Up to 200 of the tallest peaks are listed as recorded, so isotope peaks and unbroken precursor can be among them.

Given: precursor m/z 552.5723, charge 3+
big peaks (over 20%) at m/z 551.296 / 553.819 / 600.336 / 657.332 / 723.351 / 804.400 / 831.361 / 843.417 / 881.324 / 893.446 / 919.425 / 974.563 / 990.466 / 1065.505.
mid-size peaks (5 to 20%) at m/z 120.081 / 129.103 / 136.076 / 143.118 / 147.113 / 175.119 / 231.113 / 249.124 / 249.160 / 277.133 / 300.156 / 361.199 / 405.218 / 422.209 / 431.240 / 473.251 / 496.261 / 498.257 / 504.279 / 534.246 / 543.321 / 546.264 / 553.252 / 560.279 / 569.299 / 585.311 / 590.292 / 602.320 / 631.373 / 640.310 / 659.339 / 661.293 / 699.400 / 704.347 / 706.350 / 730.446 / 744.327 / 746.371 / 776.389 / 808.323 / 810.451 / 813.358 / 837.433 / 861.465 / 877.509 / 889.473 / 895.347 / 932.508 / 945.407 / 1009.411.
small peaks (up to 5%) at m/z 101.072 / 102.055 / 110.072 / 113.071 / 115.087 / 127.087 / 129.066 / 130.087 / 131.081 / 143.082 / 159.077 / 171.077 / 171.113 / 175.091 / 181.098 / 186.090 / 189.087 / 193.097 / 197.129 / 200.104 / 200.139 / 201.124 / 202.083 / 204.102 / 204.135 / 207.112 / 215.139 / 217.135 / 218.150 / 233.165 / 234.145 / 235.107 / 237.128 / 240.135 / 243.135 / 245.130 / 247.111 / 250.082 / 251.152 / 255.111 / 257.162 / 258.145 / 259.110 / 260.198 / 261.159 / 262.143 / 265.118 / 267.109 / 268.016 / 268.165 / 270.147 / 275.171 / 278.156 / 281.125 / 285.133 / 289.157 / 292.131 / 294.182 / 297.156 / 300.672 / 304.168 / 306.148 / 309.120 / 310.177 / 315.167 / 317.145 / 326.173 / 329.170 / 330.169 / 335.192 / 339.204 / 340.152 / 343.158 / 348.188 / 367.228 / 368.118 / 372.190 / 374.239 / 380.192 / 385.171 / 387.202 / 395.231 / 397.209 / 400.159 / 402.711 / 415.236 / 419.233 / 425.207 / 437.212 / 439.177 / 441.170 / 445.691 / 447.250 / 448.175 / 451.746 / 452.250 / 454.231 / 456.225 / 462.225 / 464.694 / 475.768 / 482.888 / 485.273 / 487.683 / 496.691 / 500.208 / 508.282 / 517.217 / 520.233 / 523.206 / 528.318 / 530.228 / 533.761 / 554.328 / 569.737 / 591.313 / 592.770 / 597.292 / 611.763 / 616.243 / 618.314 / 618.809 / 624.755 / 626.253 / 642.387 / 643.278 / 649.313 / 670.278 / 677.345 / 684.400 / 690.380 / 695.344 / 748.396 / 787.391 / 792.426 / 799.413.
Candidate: EFLEGANSM(+15.99)DDHFK (90%)
Modified residues: oxidation on M9; Molecular formula: C71H102N18O26S; Monoisotopic mass: 1654.6933 Da; Intensity explained: 13%; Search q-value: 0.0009; Precursor neutral mass: 1654.695 Da; Order not shown by the fragments: E1-A6
Fragment matches: a1 at 102.06, H immonium at 110.07, F immonium at 120.08, y1-18 at 129.10, y1-17 at 130.09, y1 at 147.11, a2 at 249.12, b2-18 at 259.11, y2 at 294.18, b3-18 at 372.19, y3 at 431.24, y7-18(2+) at 439.18, y7(2+) at 448.18, y8-17(2+) at 496.69, y4 at 546.26, y11-18(2+) at 624.76, y5-18 at 643.28, y5 at 661.29, b7-17 at 744.33, y6 at 808.32, b8-17 at 831.36, y7 at 895.35, y8-64 at 945.41, y8 at 1009.41
Likely interfering peptide: KPFVAIVGGSK, charge 2, m/z 551.84; its peaks: y2 at 234.15, y4 at 348.19, y7 at 631.37, y8 at 730.45, y9 at 877.51, y10 at 974.56

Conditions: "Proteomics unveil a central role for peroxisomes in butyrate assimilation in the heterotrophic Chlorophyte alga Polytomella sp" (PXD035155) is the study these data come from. Sampled organism(s): Polytomella sp. SAG 198.80. The sample: strain: SAG 198.80; material: cells; medium: HBP medium with butyrate (1 gC/L); time: exponential growth phase. The proteins underwent trypsin digestion. Measurements were performed with Q Exactive HF as the instrument.